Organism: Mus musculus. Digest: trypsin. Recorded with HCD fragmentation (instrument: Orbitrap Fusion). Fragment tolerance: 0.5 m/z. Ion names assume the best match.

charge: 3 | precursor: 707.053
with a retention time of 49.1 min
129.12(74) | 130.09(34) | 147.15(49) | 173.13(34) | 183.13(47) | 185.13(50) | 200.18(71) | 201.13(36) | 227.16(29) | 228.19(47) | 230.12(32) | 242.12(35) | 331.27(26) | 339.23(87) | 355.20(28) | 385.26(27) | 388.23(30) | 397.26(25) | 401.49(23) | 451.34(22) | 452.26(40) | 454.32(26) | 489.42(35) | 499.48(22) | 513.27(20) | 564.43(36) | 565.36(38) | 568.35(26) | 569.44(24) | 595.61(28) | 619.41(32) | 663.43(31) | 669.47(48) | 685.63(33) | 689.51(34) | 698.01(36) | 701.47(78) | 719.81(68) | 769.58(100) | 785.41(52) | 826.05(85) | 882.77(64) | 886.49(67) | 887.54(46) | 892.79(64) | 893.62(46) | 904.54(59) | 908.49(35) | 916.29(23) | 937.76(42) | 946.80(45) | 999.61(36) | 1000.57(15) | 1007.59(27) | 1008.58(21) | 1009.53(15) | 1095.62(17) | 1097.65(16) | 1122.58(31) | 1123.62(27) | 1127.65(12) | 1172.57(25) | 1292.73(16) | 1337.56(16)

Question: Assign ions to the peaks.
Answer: y1 = 147.15 | y3 = 388.23 | y6(2+) = 397.26 | y7 = 908.49 | y8 = 1007.59 | y9 = 1122.58 | y11 = 1337.56 | y11(2+) = 669.47 | y12(2+) = 719.81 | y13(2+) = 769.58 | y13(3+) = 513.27 | y14(2+) = 826.05 | y15(2+) = 882.77 | y16(2+) = 946.80 | b2 = 228.19 | b9(2+) = 499.48 | y1-H2O = 129.12 | y2-H2O = 242.12 | b4-H2O = 451.34 | a2 = 200.18 | y8 iso1 = 1008.58 | y9 iso1 = 1123.62

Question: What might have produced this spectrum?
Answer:
* QVQLLVTSQDVDNYKQIK (prob. 0.99)

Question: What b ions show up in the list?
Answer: b2 and b9.

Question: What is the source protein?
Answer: Inositol 1,4,5-trisphosphate-gated calcium channel ITPR1 (Itpr1, P11881), residues 1099 to 1116.

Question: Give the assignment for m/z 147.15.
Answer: m/z 147.15 corresponds to y1, i.e. the last residue (K), charge 1+.